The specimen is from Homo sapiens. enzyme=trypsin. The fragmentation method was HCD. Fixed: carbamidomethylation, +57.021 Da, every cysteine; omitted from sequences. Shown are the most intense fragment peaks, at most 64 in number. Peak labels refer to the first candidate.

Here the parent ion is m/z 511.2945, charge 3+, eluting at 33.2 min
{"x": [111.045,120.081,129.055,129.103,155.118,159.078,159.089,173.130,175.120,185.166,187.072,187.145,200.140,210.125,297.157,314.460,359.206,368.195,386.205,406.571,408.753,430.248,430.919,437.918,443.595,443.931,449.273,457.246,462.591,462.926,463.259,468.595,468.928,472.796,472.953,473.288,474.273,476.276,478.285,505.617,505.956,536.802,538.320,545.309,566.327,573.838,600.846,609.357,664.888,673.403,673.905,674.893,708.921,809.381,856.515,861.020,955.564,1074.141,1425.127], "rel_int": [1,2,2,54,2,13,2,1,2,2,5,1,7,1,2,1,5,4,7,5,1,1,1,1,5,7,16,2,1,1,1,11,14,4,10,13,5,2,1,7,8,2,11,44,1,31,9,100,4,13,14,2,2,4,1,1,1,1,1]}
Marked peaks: y8++ = 472.796; y9++ +M = 538.320; y10++ +A = 573.838; y11++ +A = 609.357; y11+++ = 406.571; y12++ +K = 673.403; y12+++ = 449.273; y13++ +A = 708.921; y13+++ = 472.953; b2 +DA = 187.072; b4 +KA = 386.205; b5 +A = 457.246; y1-H2O = 129.103; y3-NH3++ = 200.140; y7-NH3 = 856.515; y11-NH3++ = 600.846; y12-NH3++ = 664.888; b3-H2O = 297.157; b4-H2O = 368.195; a2 = 159.078; p-NH3+++ = 505.617; y13+++ isotope = 473.288; p-NH3+++ isotope = 505.956; y12++ isotope = 673.905
Possible peptides:
- DAKAAMAGRLMIRK (prob. 0.90)
Mods: none
Intensity explained: 72%
Organism: Homo sapiens
Measured neutral mass: 1530.862 Da